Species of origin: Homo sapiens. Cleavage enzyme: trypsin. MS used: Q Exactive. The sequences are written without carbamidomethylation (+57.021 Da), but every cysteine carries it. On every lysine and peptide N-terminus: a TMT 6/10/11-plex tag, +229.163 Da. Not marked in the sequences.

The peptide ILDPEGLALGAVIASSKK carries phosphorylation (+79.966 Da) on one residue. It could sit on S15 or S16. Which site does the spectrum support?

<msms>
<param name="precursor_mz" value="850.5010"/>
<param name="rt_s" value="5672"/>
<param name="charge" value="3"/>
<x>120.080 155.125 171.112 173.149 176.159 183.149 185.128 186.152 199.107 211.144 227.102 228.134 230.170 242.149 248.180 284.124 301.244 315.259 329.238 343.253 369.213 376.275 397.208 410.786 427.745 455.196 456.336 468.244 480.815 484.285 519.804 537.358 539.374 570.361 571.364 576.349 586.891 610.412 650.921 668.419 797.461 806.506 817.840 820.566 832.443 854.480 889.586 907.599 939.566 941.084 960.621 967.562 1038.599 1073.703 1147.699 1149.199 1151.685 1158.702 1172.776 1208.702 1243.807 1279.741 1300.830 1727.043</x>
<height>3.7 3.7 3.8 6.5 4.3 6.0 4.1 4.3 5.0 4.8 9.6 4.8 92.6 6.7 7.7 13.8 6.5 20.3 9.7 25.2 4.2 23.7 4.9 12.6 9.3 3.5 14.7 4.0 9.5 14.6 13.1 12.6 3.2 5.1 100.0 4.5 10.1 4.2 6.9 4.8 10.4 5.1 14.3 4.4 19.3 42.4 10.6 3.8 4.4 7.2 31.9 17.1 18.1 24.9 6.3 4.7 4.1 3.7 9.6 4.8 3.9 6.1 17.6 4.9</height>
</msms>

S15 is the site: ILDPEGLALGAVIAS[+79.9663]SKK. S15 accounts for y3(2+) at 410.786 and y3 at 820.566, which S16 cannot do.

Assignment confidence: 0.98
Marked peaks: 171.11 [GL internal]; 185.13 [LA internal]; 199.11 [PE-CO internal]; 227.10 [PE internal]; 228.13 [GAV internal]; 230.17 [whole tag]; 242.15 [GLA internal]; 284.12 [PEG internal]; 315.26 [a1]; 343.25 [b1]; 376.28 [y1]; 397.21 [PEGL internal]; 410.79 [y3(2+)]; 456.34 [b2]; 468.24 [PEGLA internal]; 480.82 [y5-H3PO4(2+)]; 537.36 [y6-H3PO4(2+)]; 571.36 [b3]; 586.89 [y7-H3PO4(2+)]; 650.92 [y9-H3PO4(2+)]; 668.42 [b4]; 797.46 [b5]; 817.84 [precursor-H3PO4(3+)]; 820.57 [y3]; 854.48 [b6]; 889.59 [y4-H3PO4]; 939.57 [a7]; 941.08 [y15-H3PO4(2+)]; 960.62 [y5-H3PO4]; 967.56 [b7]; 1038.60 [b8]; 1073.70 [y6-H3PO4]; 1151.69 [b9]; 1172.78 [y7-H3PO4]; 1208.70 [b10]; 1243.81 [y8-H3PO4]; 1279.74 [b11]; 1300.83 [y9-H3PO4]